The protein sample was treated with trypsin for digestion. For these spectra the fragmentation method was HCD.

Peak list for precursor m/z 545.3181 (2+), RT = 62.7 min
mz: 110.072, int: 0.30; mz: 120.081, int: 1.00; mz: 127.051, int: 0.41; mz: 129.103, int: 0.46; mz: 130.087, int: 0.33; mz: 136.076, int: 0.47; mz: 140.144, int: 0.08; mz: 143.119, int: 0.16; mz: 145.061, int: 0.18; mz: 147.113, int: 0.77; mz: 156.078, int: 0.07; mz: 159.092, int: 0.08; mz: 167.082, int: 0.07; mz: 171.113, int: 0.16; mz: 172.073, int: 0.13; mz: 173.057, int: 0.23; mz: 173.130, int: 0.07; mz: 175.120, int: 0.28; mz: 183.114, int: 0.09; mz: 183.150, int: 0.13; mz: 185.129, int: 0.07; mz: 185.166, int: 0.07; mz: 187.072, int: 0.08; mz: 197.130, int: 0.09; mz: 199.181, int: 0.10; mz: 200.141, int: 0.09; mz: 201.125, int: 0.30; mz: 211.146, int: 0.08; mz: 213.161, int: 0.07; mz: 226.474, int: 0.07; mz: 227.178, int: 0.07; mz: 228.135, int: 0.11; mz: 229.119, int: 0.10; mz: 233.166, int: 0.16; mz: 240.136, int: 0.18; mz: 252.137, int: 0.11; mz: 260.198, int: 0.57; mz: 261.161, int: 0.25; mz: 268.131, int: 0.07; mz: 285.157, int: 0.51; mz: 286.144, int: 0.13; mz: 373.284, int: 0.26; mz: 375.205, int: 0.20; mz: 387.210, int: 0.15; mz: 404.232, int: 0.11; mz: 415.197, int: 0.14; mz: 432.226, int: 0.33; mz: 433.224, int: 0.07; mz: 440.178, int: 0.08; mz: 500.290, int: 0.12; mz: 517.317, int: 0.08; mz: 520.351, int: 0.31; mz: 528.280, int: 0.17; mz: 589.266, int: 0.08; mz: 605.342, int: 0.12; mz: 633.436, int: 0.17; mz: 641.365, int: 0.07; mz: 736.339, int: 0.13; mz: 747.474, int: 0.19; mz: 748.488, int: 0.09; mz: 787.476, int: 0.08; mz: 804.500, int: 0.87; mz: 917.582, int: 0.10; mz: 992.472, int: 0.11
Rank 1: GDLGNLFILK (confidence 0.99)
Chemical formula: C51H84N12O14; Calculated monoisotopic mass: 1088.6230 Da; Error: -1.2 ppm; Explained intensity: 66%; Backbone bonds with an ion: 8 of 9; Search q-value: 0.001; Residues the ladder does not order: G1-D2
Fragment ions:
120.081 → immonium F
129.103 → y(1)-18
130.087 → y(1)-17
143.119 → internal LG-28
145.061 → a(2)
147.113 → y(1)
171.113 → internal LG
172.073 → internal GN
173.057 → b(2)
199.181 → internal IL-28
200.141 → internal NL-28
201.125 → internal DL-28
227.178 → internal IL
228.135 → internal NL
229.119 → internal DL
233.166 → internal LF-28
260.198 → y(2)
261.161 → internal LF
268.131 → b(3)-18
285.157 → internal LGN
286.144 → b(3)
373.284 → y(3)
375.205 → internal NLF
432.226 → internal GNLF
440.178 → b(5)-17
520.351 → y(4)
633.436 → y(5)
747.474 → y(6)
787.476 → y(7)-17
804.500 → y(7)
917.582 → y(8)